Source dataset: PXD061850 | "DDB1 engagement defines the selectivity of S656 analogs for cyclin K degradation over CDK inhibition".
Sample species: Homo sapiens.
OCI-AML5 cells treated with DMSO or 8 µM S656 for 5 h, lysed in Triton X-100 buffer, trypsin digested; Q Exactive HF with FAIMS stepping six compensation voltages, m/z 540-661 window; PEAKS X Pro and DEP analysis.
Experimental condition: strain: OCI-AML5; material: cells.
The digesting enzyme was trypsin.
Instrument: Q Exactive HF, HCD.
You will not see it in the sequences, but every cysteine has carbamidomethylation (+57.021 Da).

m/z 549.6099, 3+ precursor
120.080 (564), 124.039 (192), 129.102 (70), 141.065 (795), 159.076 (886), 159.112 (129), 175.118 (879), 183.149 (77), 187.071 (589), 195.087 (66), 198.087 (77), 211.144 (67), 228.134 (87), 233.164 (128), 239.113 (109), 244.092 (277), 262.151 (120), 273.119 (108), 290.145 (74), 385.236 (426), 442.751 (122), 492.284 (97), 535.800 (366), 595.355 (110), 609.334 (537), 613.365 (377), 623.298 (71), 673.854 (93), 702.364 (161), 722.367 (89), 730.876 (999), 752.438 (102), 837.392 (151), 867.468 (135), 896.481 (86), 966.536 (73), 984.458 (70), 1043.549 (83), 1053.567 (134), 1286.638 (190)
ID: GEGGEFSVDRPIIDR (0.99)
Modified residues: none; Molecular formula: C70H111N21O25; Theoretical neutral mass: 1645.8060 Da; Error: +1.1 ppm; Bonds covered: 11 of 14
What each peak is: 175.118 = y1 +R | 290.145 = y2 +D | 613.365 = y5 +PII | 385.236 = y6(2+) +R | 442.751 = y7(2+) +D | 492.284 = y8(2+) +V | 535.800 = y9(2+) +S | 609.334 = y10(2+) +F | 673.854 = y11(2+) +E | 702.364 = y12(2+) +G | 730.876 = y13(2+) +G | 187.071 = b2 +GE | 244.092 = b3 +G | 273.119 = y2-17 | 595.355 = y5-18 | 752.438 = y6-17 | 867.468 = y7-17 | 966.536 = y8-17 | 1053.567 = y9-17 | 722.367 = y13-17(2+) | 159.076 = a2 | 183.149 = internal PI-28 | 211.144 = internal PI | 120.080 = imm. F